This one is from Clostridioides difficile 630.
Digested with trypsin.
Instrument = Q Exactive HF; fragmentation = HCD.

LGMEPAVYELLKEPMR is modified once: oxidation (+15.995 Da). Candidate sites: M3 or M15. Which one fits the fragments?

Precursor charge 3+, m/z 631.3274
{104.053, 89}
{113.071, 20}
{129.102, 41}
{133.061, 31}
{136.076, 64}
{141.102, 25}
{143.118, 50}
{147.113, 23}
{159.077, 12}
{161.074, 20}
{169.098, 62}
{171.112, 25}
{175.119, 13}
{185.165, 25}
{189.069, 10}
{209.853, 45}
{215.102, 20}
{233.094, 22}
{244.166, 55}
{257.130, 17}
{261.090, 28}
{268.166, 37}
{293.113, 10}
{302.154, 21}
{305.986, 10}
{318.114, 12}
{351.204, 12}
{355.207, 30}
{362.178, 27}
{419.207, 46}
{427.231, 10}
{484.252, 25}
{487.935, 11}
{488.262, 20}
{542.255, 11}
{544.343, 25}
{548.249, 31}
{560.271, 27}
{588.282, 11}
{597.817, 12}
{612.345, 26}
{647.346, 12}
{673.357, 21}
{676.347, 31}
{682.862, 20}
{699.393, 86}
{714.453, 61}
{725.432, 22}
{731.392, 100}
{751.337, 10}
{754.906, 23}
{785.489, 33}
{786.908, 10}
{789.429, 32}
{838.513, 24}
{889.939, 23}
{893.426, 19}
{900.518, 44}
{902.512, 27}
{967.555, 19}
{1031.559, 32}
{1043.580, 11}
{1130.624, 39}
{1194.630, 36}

The evidence from y3 at 419.207, y12 2+ at 731.392 and y9 at 1194.630 fits M15 and not M3. The modification is placed on M15, which gives LGMEPAVYELLKEPM[Oxidation]R.

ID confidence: 99%
Peaks accounted for:
104.053 → Imm-M
136.076 → Imm-Y
143.118 → a2
171.112 → b2
175.119 → y1
268.166 → int(PAV)
302.154 → b3
318.114 → int(GME)
355.207 → y3-CH4SO
419.207 → y3
484.252 → y4-CH4SO
548.249 → y4
560.271 → int(PAVYE)
597.817 → y9 2+
612.345 → y5-CH4SO
647.346 → y10 2+
673.357 → int(PAVYEL)
676.347 → y5
682.862 → y11 2+
699.393 → y12-CH4SO 2+
725.432 → y6-CH4SO
731.392 → y12 2+
786.908 → y13-H2O 2+
789.429 → y6
838.513 → y7-CH4SO
889.939 → y15 2+
902.512 → y7
967.555 → y8-CH4SO
1031.559 → y8
1130.624 → y9-CH4SO
1194.630 → y9
Another precursor seems to contribute: IVNM[Oxidation]NYAAVDAGINALVK, 3+, precursor 631.34. Ions: y1 147.113, y5 544.343, b5 588.282, y7 714.453, y8 785.489, y9 900.518